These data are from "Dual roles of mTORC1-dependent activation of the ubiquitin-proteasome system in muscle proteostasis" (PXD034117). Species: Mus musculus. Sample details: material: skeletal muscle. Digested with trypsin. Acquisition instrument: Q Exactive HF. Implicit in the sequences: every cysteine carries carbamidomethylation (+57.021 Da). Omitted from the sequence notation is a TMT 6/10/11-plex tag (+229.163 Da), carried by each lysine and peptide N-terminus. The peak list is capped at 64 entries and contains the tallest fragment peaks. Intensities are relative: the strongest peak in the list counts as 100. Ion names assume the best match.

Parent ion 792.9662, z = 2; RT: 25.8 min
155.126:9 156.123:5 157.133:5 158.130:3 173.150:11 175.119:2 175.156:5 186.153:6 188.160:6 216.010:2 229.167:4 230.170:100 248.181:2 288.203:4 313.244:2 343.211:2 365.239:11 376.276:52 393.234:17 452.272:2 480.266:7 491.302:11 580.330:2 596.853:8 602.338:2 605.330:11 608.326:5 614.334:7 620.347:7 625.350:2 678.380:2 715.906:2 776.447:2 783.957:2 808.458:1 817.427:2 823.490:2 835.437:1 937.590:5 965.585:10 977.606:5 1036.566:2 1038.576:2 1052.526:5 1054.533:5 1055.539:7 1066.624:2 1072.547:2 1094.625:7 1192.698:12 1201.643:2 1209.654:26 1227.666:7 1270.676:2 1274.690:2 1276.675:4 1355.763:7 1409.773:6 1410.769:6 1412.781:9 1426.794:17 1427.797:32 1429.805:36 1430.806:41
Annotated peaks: y1 376.276 | y2 491.302 | y3 620.347 | y4 977.606 | y6 1192.698 | y6^2+ 596.853 | b1 393.234 | b2 480.266 | b3 608.326 | b4 965.585 | b5 1094.625 | b6 1209.654 | b6^2+ 605.330 | y3-H2O 602.338 | a1 365.239 | a2 452.272 | a3 580.330 | a4 937.590 | parent-H2O^2+ 783.957 | whole tag 230.170
Candidates, best first:
* YSQKEDK (confidence 99%)
Modified residues: only the fixed ones
Error: +3.2 ppm
Backbone bonds with an ion: 6 of 6
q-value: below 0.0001
Precursor neutral mass: 1583.918 Da